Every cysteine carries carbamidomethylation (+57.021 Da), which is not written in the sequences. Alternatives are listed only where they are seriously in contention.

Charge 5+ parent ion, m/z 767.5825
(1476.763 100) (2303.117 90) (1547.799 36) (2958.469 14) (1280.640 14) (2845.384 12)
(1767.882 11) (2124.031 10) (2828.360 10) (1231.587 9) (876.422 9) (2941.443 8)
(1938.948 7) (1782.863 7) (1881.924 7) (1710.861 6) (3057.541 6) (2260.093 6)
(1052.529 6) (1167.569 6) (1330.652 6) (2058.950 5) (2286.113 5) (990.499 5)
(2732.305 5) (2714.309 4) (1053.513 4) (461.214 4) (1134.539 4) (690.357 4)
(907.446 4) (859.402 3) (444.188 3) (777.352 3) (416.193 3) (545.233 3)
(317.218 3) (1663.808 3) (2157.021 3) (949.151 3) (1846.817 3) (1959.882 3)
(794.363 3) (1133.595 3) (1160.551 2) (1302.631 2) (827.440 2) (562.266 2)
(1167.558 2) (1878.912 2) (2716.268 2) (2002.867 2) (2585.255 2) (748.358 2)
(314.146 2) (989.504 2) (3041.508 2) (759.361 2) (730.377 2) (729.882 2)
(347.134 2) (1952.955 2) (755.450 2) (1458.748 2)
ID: GAANFTSQVIIM[Oxidation]NHPGQIGNGYAPVLDCHTSHIAVK
Certainty: high
Other contenders: none
PTMs: oxidation on M12
Calculated mass: 3832.8777 Da
Intensity explained: 64%
Neutral mass: 3832.876 Da
Marked peaks: 314.15 [b4], 317.22 [y3], 444.19 [b5-NH3], 461.21 [b5], 545.23 [b6-NH3], 562.27 [b6], 690.36 [y12++], 729.88 [y13-H2O++], 730.38 [y13-NH3++], 777.35 [b8], 859.40 [b9-NH3], 876.42 [b9], 989.50 [b10], 1052.53 [y9], 1053.51 [b21-H2O++], 1167.56 [y10], 1280.64 [y11], 1458.75 [y13-H2O], 1476.76 [y13], 1547.80 [y14], 1710.86 [y15], 1767.88 [y16], 1782.86 [b17], 1878.91 [b18-NH3], 1881.92 [y17], 1938.95 [y18], 1952.96 [b19], 2124.03 [b21], 2585.26 [y24], 2714.31 [y25-H2O], 2732.31 [y25], 2828.36 [y26-NH3], 2845.38 [y26], 2941.44 [y27-NH3], 2958.47 [y27], 3057.54 [y28]

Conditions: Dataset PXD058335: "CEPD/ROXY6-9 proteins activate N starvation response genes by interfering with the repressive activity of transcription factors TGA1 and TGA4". The biological material was derived from Arabidopsis thaliana. Conditions of this sample: strain: Col-0; material: root; treatment: biotin 150 µM, 1 h; extract: streptavidin pull-down of biotinylated proteins. The protein sample was treated with trypsin for digestion. Tandem mass spectra were obtained on Q Exactive HF. These are deconvoluted peaks, so an ion of higher charge, the precursor included, can appear at its 1+ m/z.